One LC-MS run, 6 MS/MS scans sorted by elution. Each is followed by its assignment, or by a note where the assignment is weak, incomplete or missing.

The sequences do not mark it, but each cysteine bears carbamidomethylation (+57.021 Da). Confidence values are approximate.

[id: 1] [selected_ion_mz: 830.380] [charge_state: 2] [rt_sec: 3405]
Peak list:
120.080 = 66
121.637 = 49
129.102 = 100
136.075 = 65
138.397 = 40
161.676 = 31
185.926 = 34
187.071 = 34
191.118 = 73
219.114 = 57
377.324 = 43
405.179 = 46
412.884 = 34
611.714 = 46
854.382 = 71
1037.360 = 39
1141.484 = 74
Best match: AFGEITDAATDGDFTK picked at isotope +1
Conf.: high
Fragment ions: 854.382 y8+; 1141.484 y11+; 219.114 b2+; 405.179 b4+; 129.102 y1-H2O+; 191.118 a2+; 187.071 int. GE; 120.080 imm. F

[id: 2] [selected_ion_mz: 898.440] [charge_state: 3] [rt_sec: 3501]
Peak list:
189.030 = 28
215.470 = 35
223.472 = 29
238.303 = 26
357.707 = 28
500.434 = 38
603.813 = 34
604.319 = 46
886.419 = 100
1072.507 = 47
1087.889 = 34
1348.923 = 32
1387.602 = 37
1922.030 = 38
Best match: LIEHHGFTTVAVEADWPDAEAIDR picked at isotope +1
Conf.: low
Fragment ions: 886.419 y8+; 1072.507 y9+; 1387.602 y12+; 603.813 b11++; 604.319 b11++ 13C

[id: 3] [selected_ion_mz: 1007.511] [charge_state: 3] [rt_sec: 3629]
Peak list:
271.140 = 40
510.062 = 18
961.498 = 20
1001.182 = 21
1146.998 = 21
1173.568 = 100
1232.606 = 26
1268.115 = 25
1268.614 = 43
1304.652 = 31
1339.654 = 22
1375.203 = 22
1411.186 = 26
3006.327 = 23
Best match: AQAAAAAADDTAKDLYGKIPDSEDVIAATR picked at isotope +2
Conf.: low
Fragment ions: 961.498 y9+; 1173.568 y11+; 1232.606 y23++; 1268.115 y24++; 271.140 b3+; 1268.614 y24++ 13C

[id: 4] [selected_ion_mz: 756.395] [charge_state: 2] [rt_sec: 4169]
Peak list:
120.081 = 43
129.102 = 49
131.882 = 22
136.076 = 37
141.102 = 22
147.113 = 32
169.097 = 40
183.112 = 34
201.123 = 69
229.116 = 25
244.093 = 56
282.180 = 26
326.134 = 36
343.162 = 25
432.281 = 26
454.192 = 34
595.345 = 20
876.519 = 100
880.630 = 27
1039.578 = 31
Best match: EVDQYPLAYLTAK picked at isotope +1
Conf.: very high
Fragment ions: 147.113 y1+; 432.281 y4+; 595.345 y5+; 876.519 y8+; 1039.578 y9+; 229.116 b2+; 129.102 y1-H2O+; 326.134 b3-H2O+; 454.192 b4-H2O+; 201.123 a2+; 244.093 int. DQ; 282.180 int. PLA; 343.162 int. VDQ; 136.076 imm. Y

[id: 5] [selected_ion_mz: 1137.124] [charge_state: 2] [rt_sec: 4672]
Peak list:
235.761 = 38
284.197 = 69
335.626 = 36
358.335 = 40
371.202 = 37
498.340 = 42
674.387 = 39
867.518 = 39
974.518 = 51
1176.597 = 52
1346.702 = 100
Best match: VALITGGGSGIGLMATQALATNGAK picked at isotope +1
Conf.: low
Fragment ions: 674.387 y7+; 974.518 y10+; 1176.597 y12+; 1346.702 y14+; 284.197 b3+; 371.202 y4-H2O+

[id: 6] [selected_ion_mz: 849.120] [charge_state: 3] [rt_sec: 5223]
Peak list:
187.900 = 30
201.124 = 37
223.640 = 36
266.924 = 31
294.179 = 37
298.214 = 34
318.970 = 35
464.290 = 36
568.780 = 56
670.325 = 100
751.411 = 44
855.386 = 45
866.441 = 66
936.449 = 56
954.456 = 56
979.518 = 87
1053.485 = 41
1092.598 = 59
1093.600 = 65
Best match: STEHALDTVVTNALIIDWTGIFK picked at isotope +1
Conf.: high
Fragment ions: 294.179 y2+; 464.290 y4+; 751.411 y6+; 866.441 y7+; 979.518 y8+; 1092.598 y9+; 855.386 b8+; 954.456 b9+; 670.325 b13++; 936.449 b9-H2O+; 568.780 b11-H2O++; 201.124 int. TV; 1093.600 y9+ 13C

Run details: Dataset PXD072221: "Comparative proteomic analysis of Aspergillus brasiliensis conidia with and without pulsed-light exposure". Sample organism: Aspergillus brasiliensis CBS 101740. Experimental condition: strain: CBS 101740; material: conidia; treatment: untreated control; dose: 0 J/cm2. Proteins were cut into peptides with trypsin. The instrument was Q Exactive HF.